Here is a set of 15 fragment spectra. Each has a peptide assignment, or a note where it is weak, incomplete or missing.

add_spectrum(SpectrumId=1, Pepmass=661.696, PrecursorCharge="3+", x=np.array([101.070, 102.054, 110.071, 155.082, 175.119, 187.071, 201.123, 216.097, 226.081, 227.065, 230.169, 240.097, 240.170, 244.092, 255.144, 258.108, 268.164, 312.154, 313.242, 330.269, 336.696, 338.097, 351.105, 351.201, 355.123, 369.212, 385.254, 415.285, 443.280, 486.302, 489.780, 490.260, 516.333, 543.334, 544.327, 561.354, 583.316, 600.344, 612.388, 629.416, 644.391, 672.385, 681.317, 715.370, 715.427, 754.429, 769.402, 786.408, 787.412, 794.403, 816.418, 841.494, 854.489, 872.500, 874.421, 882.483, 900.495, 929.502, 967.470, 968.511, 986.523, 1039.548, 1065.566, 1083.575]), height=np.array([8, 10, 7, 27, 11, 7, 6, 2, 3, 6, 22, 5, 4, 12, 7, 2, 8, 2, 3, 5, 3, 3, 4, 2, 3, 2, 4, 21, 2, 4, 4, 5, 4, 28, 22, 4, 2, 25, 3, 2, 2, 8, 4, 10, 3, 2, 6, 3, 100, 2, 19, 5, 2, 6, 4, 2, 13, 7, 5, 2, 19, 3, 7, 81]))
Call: K(+229.16)GEQDIPGLTDNTIPR
Est. probability: 98%
Modifications: a TMT 6/10/11-plex tag on K1
Backbone bonds with an ion: 13 of 15
Protein: 40S ribosomal protein S6 (NEMVEDRAFT_v1g245093, A7SGC3)
Precursor neutral mass: 1982.066 Da
Order not shown by the fragments: K1-G2, I14-P15
Ions assigned: 175.119: y1, 385.254: y3, 486.302: y4, 600.344: y5, 715.370: y6, 816.418: y7, 929.502: y8, 986.523: y9, 1083.575: y10, 415.285: b2, 544.327: b3, 672.385: b4, 336.696: b4 2+, 787.412: b5, 900.495: b6, 255.144: y2-NH3, 583.316: y5-NH3, 968.511: y9-H2O, 1065.566: y10-H2O, 769.402: b5-H2O, 882.483: b6-H2O, 330.269: a1, 516.333: a3, 644.391: a4, 872.500: a6, 155.082: int. PG, 187.071: int. GE, 216.097: int. NT, 240.097: int. EQ-H2O, 244.092: int. QD, 258.108: int. EQ, 268.164: int. IPG, 369.212: int. PGLT, 101.070: immonium Q, 102.054: immonium E, 230.169: whole tag

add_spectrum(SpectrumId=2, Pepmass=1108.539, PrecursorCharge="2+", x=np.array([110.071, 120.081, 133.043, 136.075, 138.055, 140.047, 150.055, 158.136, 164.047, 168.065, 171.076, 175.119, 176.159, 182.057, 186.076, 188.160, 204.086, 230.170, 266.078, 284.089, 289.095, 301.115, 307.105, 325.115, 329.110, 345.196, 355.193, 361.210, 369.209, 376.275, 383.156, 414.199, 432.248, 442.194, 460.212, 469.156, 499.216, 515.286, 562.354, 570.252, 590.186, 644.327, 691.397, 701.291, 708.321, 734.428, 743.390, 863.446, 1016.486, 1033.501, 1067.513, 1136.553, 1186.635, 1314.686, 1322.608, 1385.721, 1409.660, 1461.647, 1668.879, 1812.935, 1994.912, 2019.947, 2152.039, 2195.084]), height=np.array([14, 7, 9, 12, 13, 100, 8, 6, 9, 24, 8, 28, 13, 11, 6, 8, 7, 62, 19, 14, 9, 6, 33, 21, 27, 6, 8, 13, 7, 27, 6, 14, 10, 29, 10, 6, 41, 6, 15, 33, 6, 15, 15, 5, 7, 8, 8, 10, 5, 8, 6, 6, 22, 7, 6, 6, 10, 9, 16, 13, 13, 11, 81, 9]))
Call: (+229.16)-MAM(+15.99)EVSGEC(+57.02)LGDEWK(+229.16)
Est. probability: 90%
Modifications: a TMT 6/10/11-plex tag on the N-terminus, oxidation on M3, carbamidomethylation on C9 and a TMT 6/10/11-plex tag on K15
Backbone bonds with an ion: 10 of 14
Protein: 40S ribosomal protein S6 (NEMVEDRAFT_v1g245093, A7SGC3)
Precursor neutral mass: 2215.063 Da
Order not shown by the fragments: M3-E4, G7-E8, C9-L10, G11-D12
Ions assigned: 376.275: y1, 562.354: y2, 691.397: y3, 863.446: y5, 1136.553: y7, 1322.608: y9, 1409.660: y10, 361.210: b1, 432.248: b2, 708.321: b4, 515.286: b3-CH4SO, 644.327: b4-CH4SO, 743.390: b5-CH4SO, 1016.486: b8-CH4SO, 1461.647: b12-CH4SO, 133.043: immonium C(cam), 230.170: whole tag

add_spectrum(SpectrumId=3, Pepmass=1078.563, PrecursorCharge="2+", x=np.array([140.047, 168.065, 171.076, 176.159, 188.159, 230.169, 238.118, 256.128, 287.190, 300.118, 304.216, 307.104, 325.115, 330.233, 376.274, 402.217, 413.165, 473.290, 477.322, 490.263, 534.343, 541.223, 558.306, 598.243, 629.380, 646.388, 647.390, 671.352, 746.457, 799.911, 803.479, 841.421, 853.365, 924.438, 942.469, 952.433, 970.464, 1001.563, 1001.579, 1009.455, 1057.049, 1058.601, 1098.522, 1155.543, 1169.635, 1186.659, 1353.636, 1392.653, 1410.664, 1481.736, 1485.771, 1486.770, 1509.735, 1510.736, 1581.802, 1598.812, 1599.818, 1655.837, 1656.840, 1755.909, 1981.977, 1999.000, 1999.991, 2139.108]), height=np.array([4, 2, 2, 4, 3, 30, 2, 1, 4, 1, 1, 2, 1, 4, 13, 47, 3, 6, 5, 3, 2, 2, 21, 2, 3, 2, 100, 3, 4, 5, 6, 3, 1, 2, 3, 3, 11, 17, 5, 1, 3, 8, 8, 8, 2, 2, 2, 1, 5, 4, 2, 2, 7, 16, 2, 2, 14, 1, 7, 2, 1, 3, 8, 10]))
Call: (+229.16)-GDVGP(+15.99)P(+15.99)GEQGPTGVP(+15.99)GTK(+229.16)
Est. probability: 75%
Precursor neutral mass: 2155.111 Da
Ions assigned: 376.274: y1, 477.322: y2, 534.343: y3, 647.390: y4, 746.457: y5, 803.479: y6, 1001.579: y8, 1058.601: y9, 1186.659: y10, 1485.771: y13, 1598.812: y14, 799.911: y14 2+, 1655.837: y15, 287.190: b1, 402.217: b2, 558.306: b4, 671.352: b5, 841.421: b7, 970.464: b8, 1098.522: b9, 1155.543: b10, 1353.636: b12, 1410.664: b13, 1509.735: b14, 629.380: y4-H2O, 1169.635: y10-NH3, 1581.802: y14-NH3, 1392.653: b13-H2O, 473.290: a3, 942.469: a8, 1481.736: a14, 171.076: int. GP(+15.99), 238.118: int. GPT-H2O, 256.128: int. GPT, 300.118: int. P(+15.99)GE, 413.165: int. P(+15.99)P(+15.99)GE, 541.223: int. P(+15.99)P(+15.99)GEQ, 598.243: int. P(+15.99)P(+15.99)GEQG, 230.169: whole tag, 1486.770: y13 iso1

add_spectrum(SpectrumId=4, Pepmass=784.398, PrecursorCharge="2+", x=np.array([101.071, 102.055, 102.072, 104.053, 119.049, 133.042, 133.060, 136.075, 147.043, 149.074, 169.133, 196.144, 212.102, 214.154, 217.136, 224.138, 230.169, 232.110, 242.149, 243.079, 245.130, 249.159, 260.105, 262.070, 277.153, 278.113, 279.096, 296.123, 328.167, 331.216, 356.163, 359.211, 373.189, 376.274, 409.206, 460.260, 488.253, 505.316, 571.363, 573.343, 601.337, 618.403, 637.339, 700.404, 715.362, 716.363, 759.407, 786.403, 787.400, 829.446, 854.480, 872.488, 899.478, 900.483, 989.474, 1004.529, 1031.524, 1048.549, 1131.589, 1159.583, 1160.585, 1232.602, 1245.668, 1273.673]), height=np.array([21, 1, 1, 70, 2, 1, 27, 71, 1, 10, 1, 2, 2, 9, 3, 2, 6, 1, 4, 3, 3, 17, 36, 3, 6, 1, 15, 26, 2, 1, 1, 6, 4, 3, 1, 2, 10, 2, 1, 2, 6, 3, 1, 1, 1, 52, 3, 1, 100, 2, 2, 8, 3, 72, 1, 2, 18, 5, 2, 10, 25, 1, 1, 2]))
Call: (+229.16)-EELDAIMQIYN
Est. probability: 99%
Modifications: a TMT 6/10/11-plex tag on the N-terminus
Backbone bonds with an ion: 10 of 10
Protein: Fibrillar collagen NC1 domain-containing protein (NEMVEDRAFT_v1g240903, A7RV65)
Precursor neutral mass: 1566.781 Da
Order not shown by the fragments: none
Ions assigned: 133.060: y1, 296.123: y2, 409.206: y3, 359.211: b1, 488.253: b2, 601.337: b3, 716.363: b4, 787.400: b5, 900.483: b6, 1031.524: b7, 1159.583: b8, 278.113: y2-H2O, 279.096: y2-NH3, 331.216: a1, 460.260: a2, 573.343: a3, 759.407: a5, 872.488: a6, 1131.589: a8, 214.154: int. QI-CO, 217.136: int. IM-CO, 232.110: int. MQ-CO, 242.149: int. QI, 245.130: int. IM, 249.159: int. IY-CO, 260.105: int. MQ, 277.153: int. IY, 373.189: int. IMQ, 101.071: immonium Q, 102.055: immonium E, 104.053: immonium M, 136.075: immonium Y, 230.169: whole tag

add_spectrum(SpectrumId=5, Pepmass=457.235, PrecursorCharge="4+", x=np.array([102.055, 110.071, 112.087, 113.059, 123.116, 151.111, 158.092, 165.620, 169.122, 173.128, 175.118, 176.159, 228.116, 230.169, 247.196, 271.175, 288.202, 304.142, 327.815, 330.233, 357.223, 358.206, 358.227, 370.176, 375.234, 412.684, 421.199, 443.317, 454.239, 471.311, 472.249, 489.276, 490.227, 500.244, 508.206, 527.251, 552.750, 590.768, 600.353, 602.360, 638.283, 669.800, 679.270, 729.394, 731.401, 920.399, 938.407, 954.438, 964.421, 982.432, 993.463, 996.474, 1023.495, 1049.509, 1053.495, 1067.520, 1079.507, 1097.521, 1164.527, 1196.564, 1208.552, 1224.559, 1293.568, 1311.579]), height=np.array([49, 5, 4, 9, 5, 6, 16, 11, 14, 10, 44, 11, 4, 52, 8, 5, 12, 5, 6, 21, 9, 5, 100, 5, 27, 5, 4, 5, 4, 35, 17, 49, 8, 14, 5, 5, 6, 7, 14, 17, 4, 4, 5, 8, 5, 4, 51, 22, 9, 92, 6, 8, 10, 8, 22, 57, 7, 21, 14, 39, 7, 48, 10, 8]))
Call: unknown
Precursor neutral mass: 1824.911 Da

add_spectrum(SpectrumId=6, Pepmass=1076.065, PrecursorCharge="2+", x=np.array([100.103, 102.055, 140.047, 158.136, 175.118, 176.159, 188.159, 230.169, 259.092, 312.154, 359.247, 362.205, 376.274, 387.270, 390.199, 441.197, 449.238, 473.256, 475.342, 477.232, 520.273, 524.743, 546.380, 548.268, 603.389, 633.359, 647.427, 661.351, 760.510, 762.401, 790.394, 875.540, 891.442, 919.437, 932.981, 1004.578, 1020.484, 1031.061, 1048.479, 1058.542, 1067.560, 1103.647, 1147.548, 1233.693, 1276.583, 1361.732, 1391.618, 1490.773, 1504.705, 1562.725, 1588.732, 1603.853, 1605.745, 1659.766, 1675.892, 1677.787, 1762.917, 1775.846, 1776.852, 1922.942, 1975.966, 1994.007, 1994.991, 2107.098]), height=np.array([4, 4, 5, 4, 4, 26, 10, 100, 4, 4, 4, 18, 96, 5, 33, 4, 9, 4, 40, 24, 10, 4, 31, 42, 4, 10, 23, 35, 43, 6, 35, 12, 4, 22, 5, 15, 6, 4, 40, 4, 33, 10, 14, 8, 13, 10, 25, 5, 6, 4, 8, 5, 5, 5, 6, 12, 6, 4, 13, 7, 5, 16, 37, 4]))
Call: (+229.16)-IDTASDISDEDLTAVK(+229.16)
Est. probability: 65%
Precursor neutral mass: 2150.115 Da
Ions assigned: 376.274: y1, 475.342: y2, 546.380: y3, 647.427: y4, 760.510: y5, 875.540: y6, 1004.578: y7, 1147.548: b9, 1391.618: b11, 1504.705: b12, 1605.745: b13, 1775.846: b15, 359.247: y1-NH3, 1067.560: prec-NH3 2+, 102.055: immonium E, 230.169: whole tag

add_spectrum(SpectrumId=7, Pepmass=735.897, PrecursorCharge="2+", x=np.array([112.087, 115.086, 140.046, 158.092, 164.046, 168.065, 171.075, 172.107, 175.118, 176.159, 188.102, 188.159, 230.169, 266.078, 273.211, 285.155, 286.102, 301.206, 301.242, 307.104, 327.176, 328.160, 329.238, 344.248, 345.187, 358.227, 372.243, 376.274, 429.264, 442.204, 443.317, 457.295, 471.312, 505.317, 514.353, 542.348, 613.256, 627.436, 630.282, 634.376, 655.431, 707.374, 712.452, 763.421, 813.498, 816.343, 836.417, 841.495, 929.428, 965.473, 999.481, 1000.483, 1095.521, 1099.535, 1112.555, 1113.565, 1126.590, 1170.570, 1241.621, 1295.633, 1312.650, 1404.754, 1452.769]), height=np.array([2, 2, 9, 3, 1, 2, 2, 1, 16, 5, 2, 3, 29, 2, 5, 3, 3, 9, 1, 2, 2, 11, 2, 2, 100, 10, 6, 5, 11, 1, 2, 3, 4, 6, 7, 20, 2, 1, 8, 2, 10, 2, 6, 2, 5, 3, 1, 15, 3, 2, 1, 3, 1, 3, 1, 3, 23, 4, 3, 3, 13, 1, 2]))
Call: (+229.16)-QIYESDEK(+229.16) isolated at M+1
Est. probability: 99%
Modifications: a TMT 6/10/11-plex tag on the N-terminus and a TMT 6/10/11-plex tag on K8
Backbone bonds with an ion: 6 of 7
Protein: Dedicator of cytokinesis protein 7 (NEMVEDRAFT_v1g241086, A7RW14)
Precursor neutral mass: 1469.779 Da (M+1 peak)
Order not shown by the fragments: S5-D6
Ions assigned: 376.274: y1, 505.317: y2, 707.374: y4, 836.417: y5, 999.481: y6, 1112.555: y7, 358.227: b1, 471.312: b2, 634.376: b3, 763.421: b4, 965.473: b6, 345.187: y4-H2O 2+, 443.317: a2, 230.169: whole tag, 1000.483: y6 iso1, 1113.565: y7 iso1

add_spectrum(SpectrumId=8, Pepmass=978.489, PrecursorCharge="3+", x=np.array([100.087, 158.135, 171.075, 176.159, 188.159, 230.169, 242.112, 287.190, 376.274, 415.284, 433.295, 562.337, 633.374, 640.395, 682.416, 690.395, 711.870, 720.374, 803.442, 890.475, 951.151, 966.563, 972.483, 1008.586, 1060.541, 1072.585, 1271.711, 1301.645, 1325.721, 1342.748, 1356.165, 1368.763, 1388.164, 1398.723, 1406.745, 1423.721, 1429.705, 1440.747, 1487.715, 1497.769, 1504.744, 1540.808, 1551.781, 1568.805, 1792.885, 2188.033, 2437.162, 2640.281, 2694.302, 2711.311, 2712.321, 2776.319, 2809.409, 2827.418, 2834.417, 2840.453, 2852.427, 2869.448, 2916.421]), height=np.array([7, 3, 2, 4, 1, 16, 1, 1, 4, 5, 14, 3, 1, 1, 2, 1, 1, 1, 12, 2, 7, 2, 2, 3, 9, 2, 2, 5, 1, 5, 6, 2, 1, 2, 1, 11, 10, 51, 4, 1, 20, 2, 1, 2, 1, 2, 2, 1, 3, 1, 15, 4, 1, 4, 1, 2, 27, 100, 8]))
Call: (+229.16)-GM(+15.99)VGRP(+15.99)GRP(+15.99)GFDGAP(+15.99)GAP(+15.99)GSP(+15.99)GAEGK(+229.16)
Est. probability: 70%
Precursor neutral mass: 2932.445 Da
Ions assigned: 376.274: y1, 433.295: y2, 562.337: y3, 633.374: y4, 690.395: y5, 803.442: y6, 890.475: y7, 1060.541: y9, 1301.645: y12, 1429.705: y14, 2188.033: y21, 287.190: b1, 1072.585: b8, 1504.744: b12, 415.284: y2-H2O, 682.416: b5-CH4SO, 1008.586: b8-CH4SO, 1325.721: b11-CH4SO, 1440.747: b12-CH4SO, 1487.715: b12-NH3, 1497.769: b13-CH4SO, 1568.805: b14-CH4SO, 2437.162: b24-CH4SO, 972.483: prec-H2O 3+, 242.112: int. GAP(+15.99), 230.169: whole tag

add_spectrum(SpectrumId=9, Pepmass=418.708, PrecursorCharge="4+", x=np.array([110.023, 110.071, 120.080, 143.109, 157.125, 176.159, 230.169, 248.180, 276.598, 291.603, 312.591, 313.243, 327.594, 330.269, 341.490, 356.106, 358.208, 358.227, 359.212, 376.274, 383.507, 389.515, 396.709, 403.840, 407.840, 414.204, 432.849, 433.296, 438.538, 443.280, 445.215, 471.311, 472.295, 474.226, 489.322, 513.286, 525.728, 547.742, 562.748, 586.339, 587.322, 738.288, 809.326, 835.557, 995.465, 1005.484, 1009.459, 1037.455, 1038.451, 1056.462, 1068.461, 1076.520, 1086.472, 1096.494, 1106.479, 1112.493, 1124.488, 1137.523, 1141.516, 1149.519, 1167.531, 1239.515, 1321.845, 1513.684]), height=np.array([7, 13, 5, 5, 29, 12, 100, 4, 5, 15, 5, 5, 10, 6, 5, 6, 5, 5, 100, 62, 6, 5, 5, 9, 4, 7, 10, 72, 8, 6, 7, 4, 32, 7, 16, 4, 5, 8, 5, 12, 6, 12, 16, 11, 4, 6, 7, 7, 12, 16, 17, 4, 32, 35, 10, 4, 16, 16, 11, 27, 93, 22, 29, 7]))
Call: no reliable match
Precursor neutral mass: 1670.803 Da

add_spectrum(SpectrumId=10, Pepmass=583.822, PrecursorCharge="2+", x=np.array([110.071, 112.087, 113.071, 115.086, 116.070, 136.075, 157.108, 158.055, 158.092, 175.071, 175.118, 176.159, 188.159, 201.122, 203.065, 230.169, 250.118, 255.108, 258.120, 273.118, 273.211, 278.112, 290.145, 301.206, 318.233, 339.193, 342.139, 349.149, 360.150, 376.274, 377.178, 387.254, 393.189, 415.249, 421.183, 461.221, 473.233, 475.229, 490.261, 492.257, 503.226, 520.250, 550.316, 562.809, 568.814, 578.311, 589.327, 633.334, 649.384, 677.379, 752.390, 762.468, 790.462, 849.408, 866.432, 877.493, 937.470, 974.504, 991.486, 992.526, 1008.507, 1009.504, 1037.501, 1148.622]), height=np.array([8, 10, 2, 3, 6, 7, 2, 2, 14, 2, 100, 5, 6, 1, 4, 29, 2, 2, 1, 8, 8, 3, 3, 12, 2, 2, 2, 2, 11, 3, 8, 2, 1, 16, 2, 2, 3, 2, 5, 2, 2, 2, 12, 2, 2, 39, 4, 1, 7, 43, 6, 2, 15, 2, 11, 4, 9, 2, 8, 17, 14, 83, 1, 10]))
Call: (+229.16)-ANYVISDR
Est. probability: 99%
Modifications: a TMT 6/10/11-plex tag on the N-terminus
Backbone bonds with an ion: 7 of 7
Protein: Uncharacterized protein (NEMVEDRAFT_v1g241995, A7S0I9)
Precursor neutral mass: 1165.629 Da
Order not shown by the fragments: none
Ions assigned: 175.118: y1, 290.145: y2, 377.178: y3, 490.261: y4, 589.327: y5, 752.390: y6, 866.432: y7, 301.206: b1, 415.249: b2, 578.311: b3, 677.379: b4, 790.462: b5, 877.493: b6, 992.526: b7, 157.108: y1-H2O, 158.092: y1-NH3, 273.118: y2-NH3, 360.150: y3-NH3, 473.233: y4-NH3, 849.408: y7-NH3, 974.504: b7-H2O, 273.211: a1, 387.254: a2, 550.316: a3, 649.384: a4, 762.468: a5, 175.071: int. SD-CO, 201.122: int. IS, 203.065: int. SD, 250.118: int. NY-CO, 278.112: int. NY, 112.087: immonium R-NH3, 136.075: immonium Y, 230.169: whole tag

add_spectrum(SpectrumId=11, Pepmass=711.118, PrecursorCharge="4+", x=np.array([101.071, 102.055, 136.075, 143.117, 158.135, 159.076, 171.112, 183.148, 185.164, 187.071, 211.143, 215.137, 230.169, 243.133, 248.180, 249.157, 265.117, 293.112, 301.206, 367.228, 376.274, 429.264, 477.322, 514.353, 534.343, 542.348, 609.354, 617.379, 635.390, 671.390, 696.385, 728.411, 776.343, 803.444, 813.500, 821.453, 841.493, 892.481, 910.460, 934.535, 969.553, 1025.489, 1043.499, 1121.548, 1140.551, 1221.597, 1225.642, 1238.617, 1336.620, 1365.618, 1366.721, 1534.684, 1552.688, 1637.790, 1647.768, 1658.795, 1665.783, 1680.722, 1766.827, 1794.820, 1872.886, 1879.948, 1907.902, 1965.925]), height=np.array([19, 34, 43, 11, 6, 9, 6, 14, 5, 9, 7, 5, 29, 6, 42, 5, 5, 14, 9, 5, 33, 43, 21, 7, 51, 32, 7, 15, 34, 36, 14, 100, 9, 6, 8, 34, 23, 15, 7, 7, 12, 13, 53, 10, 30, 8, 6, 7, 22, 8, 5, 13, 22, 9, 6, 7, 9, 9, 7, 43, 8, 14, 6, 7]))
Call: (+229.16)-AQIEGIQVDDESLELLGETGTK(+229.16) with a potassium ion in place of a proton (+37.956 Da); the site is not settled
Est. probability: 90%
Protein: RuvB-like helicase (NEMVEDRAFT_v1g186514, A7S760)
Precursor neutral mass: 2840.443 Da
Ions assigned: 376.274: y1, 477.322: y2, 534.343: y3, 635.390: y4, 821.453: y6, 934.535: y7, 1658.795: y13, 1872.886: y15, 301.206: b1, 429.264: b2, 542.348: b3, 671.390: b4, 728.411: b5, 841.493: b6, 969.553: b7, 1336.620: b10, 1665.783: b13, 1794.820: b14, 1907.902: b15, 617.379: y4-H2O, 803.444: y6-H2O, 1534.684: b12-H2O, 1647.768: b13-H2O, 514.353: a3, 813.500: a6, 1637.790: a13, 1766.827: a14, 143.117: int. GI-CO, 159.076: int. TG, 171.112: int. GI, 187.071: int. EG, 215.137: int. IE-CO, 243.133: int. IE, 101.071: immonium Q, 102.055: immonium E, 230.169: whole tag

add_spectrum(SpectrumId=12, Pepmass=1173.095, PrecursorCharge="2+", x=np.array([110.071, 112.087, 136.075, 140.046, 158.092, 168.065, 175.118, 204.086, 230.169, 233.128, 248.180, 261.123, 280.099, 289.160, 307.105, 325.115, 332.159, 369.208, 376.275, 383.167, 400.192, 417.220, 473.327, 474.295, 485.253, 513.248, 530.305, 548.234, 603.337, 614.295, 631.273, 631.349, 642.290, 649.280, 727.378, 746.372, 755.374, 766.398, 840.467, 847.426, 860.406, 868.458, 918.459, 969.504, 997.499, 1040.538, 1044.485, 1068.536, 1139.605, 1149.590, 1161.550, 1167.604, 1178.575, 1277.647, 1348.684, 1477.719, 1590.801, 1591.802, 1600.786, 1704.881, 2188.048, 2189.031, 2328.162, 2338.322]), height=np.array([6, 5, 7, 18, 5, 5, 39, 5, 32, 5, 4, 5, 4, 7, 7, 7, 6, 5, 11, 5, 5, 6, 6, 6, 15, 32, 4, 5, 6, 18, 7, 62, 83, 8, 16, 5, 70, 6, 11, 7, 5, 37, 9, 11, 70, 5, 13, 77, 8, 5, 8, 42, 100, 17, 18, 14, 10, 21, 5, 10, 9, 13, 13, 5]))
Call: (+229.16)-N(-17.03)GEELLEAVPYATDTIQNR
Est. probability: 70%
Precursor neutral mass: 2344.175 Da
Ions assigned: 175.118: y1, 289.160: y2, 417.220: y3, 530.305: y4, 631.349: y5, 746.372: y6, 847.426: y7, 918.459: y8, 1178.575: y10, 1277.647: y11, 1348.684: y12, 1477.719: y13, 1590.801: y14, 513.248: b3, 642.290: b4, 755.374: b5, 868.458: b6, 997.499: b7, 1068.536: b8, 1167.604: b9, 158.092: y1-NH3, 400.192: y3-NH3, 1161.550: y10-NH3, 1149.590: b9-H2O, 485.253: a3, 614.295: a4, 727.378: a5, 840.467: a6, 969.504: a7, 1040.538: a8, 1139.605: a9, 233.128: int. PY-CO, 261.123: int. PY, 332.159: int. PYA, 548.234: int. PYATD, 649.280: int. PYATDT, 112.087: immonium R-NH3, 136.075: immonium Y, 230.169: whole tag

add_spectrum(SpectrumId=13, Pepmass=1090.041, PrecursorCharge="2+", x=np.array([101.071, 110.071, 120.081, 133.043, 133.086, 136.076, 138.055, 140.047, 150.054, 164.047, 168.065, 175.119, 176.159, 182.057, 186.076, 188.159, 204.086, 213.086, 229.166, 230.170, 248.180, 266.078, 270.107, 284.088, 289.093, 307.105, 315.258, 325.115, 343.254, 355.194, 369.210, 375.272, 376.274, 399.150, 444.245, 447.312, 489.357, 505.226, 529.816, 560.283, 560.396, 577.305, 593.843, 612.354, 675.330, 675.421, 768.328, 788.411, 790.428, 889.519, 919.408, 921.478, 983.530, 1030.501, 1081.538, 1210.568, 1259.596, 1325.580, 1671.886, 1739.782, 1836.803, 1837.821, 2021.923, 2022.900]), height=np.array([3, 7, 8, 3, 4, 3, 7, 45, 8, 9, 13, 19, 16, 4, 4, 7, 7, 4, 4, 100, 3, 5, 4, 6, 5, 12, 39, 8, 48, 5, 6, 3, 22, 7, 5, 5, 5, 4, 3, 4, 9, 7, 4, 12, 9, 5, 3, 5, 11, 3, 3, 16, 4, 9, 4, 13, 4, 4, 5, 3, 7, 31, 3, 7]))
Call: (+229.16)-LPGDEIDSSDSGSLPSAFR
Est. probability: 90%
Modifications: a TMT 6/10/11-plex tag on the N-terminus
Backbone bonds with an ion: 7 of 18
Protein: Protein inturned (NEMVEDRAFT_v1g239528, A7RN62)
Precursor neutral mass: 2178.067 Da
Order not shown by the fragments: G3-D4, E5-D7, S8-D10, S11-L14, P15-F18
Ions assigned: 175.119: y1, 577.305: y5, 921.478: y9, 1210.568: y12, 1739.782: y17, 343.254: b1, 612.354: b4, 560.283: y5-NH3, 315.258: a1, 270.107: int. PGD, 355.194: int. GSLP, 369.210: int. LPSA, 399.150: int. PGDE, 120.081: immonium F, 230.170: whole tag

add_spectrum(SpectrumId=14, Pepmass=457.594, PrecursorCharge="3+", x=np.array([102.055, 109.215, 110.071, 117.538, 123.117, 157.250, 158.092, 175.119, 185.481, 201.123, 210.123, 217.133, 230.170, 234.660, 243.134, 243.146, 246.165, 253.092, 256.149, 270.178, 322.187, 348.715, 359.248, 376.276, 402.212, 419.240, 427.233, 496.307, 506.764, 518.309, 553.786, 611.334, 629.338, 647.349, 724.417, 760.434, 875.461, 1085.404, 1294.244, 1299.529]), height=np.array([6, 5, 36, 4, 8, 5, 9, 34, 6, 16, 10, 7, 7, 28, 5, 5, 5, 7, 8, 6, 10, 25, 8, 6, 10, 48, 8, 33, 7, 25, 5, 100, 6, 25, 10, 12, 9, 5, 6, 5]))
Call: no peptide assigned
Precursor neutral mass: 1369.760 Da

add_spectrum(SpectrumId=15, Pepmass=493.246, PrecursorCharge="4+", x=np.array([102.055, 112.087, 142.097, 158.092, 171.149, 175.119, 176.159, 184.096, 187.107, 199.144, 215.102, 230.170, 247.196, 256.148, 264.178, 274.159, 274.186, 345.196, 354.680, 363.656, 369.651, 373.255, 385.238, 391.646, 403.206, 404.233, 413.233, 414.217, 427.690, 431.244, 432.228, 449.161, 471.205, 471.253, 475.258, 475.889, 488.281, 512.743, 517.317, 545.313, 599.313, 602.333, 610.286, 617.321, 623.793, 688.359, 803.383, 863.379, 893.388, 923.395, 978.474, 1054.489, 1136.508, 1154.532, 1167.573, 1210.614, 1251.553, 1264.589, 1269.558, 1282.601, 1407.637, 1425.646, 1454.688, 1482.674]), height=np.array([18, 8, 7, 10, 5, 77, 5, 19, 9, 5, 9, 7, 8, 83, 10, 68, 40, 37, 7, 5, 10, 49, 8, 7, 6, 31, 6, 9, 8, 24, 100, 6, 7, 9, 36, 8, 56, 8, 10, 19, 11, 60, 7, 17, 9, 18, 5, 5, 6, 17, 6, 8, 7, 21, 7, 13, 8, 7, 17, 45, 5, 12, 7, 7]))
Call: (+229.16)-DSLGVDSLLDAEDVVR + a calcium ion in place of two protons (+37.947 Da) (site open)
Est. probability: 90%
Protein: Calponin-homology (CH) domain-containing protein (NEMVEDRAFT_v1g105300, A7S5D1)
Precursor neutral mass: 1968.955 Da
Ions assigned: 175.119: y1, 274.186: y2, 373.255: y3, 488.281: y4, 617.321: y5, 688.359: y6, 803.383: y7, 1269.558: y11, 1425.646: y13, 345.196: b1, 432.228: b2, 545.313: b3, 602.333: b4, 1054.489: b8, 1167.573: b9, 1282.601: b10, 1482.674: b12, 158.092: y1-NH3, 471.253: y4-NH3, 599.313: y5-H2O, 1251.553: y11-H2O, 1407.637: y13-H2O, 414.217: b2-H2O, 923.395: b7-H2O, 1264.589: b10-H2O, 404.233: a2, 517.317: a3, 1454.688: a12, 171.149: int. VV-CO, 187.107: int. DV-CO, 199.144: int. VV, 215.102: int. DV, 102.055: immonium E, 112.087: immonium R-NH3, 230.170: whole tag

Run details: Taxonomy: Nematostella vectensis. The protease used was trypsin. Acquired on Q Exactive.